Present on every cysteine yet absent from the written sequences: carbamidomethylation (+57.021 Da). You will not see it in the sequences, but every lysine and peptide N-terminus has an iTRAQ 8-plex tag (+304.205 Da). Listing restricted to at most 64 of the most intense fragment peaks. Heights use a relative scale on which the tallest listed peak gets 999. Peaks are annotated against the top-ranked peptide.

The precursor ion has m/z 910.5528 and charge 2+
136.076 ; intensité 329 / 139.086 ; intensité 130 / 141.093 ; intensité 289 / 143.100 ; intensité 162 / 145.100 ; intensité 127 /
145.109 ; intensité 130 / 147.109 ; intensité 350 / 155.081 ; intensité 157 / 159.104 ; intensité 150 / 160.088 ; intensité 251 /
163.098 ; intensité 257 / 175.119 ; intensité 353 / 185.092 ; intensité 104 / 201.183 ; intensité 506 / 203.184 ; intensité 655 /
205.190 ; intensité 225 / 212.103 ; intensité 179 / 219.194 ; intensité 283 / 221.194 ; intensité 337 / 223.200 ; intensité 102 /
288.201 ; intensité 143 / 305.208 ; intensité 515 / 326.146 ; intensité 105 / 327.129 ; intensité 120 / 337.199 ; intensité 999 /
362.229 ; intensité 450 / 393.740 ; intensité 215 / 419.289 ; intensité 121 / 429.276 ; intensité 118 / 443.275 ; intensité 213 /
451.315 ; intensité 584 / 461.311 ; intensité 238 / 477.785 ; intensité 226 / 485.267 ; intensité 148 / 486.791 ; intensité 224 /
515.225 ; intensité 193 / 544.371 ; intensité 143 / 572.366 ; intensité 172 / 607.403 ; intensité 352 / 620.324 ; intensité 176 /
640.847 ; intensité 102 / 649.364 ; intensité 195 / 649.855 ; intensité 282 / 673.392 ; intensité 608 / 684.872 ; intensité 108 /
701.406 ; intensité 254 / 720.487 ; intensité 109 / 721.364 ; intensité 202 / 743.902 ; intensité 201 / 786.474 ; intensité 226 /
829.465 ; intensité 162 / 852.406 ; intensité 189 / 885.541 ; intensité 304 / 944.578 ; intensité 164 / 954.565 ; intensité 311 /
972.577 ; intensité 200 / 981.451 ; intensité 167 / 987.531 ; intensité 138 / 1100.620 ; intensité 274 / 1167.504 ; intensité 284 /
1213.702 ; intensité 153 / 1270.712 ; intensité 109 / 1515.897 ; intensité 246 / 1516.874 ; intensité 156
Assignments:
m/z 451.315: y1
m/z 607.403: y3
m/z 720.487: y4
m/z 362.229: b1
m/z 572.366: b3
m/z 701.406: b4
m/z 829.465: b5
m/z 987.531: b7
m/z 1100.620: b8
m/z 1213.702: b9
m/z 1270.712: b10
m/z 544.371: a3
m/z 305.208: tag ion
Call: GPIEQTGLIGVK
Assignment confidence: secure
PTMs: only the fixed ones; Precursor error: -6.5 ppm; Matched intensity: 22%; Backbone bonds with an ion: 9 of 11; Source protein: Allophycocyanin-B (apcD, B0JUJ7); Residues: 102-113; Taxon: Microcystis aeruginosa; Precursor neutral mass: 1819.091 Da

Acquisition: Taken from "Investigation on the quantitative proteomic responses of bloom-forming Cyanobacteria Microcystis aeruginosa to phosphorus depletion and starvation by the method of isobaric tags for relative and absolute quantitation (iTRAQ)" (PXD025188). The origin of the sample is Microcystis aeruginosa. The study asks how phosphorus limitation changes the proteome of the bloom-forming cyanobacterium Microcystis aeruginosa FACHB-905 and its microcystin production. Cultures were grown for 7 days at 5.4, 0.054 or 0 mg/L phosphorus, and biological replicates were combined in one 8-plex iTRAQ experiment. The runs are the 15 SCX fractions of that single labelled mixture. Experimental condition: strain: FACHB-905; material: cells; medium: BG-11 with varied phosphorus; time: 7 days; mixed conditions: phosphorus 5.4 mg/L (2 replicates), 0.054 mg/L (3 replicates), 0 mg/L (3 replicates); fraction: SCX fraction 10. Digestion of the proteins employed trypsin. The mass spectrometer used was Q Exactive HF, with HCD as the fragmentation method.